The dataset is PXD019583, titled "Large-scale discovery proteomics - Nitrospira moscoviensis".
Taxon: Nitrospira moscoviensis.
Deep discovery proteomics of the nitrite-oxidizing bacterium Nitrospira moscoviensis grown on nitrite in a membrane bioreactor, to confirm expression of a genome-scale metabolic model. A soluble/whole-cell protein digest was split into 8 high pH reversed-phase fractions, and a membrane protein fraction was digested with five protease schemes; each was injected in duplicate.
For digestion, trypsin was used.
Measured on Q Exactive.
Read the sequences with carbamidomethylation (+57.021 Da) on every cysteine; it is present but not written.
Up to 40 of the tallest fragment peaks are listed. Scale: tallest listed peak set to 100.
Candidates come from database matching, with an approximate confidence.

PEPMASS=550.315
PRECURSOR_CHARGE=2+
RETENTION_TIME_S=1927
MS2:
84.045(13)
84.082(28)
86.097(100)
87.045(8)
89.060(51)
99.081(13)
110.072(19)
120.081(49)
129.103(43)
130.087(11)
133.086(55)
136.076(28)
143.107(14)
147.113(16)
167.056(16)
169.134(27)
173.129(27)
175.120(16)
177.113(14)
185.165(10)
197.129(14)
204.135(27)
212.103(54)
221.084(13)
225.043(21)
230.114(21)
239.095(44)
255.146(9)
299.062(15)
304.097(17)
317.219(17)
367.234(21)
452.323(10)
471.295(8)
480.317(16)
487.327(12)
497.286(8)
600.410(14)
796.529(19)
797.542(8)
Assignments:
m/z 84.082: imm K-17
m/z 86.097: imm L/I
m/z 129.103: y1-18
m/z 130.087: y1-17
m/z 147.113: y1
m/z 204.135: y2
m/z 304.097: b3
m/z 317.219: y3
m/z 367.234: internal-PVLG
m/z 480.317: internal-PVLGI
m/z 487.327: y5
m/z 600.410: y6
m/z 796.529: y8
Candidate: [+27.9949]-AGM[+15.9949]PVLGILGK
Chance of being right: 85%
Alternative assignments: none in contention
Modifications: formylation on the N-terminus and oxidation on M3 | Theoretical neutral mass: 1098.6107 Da | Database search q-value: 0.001 | Precursor neutral mass: 1098.615 Da | Residues whose order the peaks leave open: A1-M3, P4-V5, G7-I8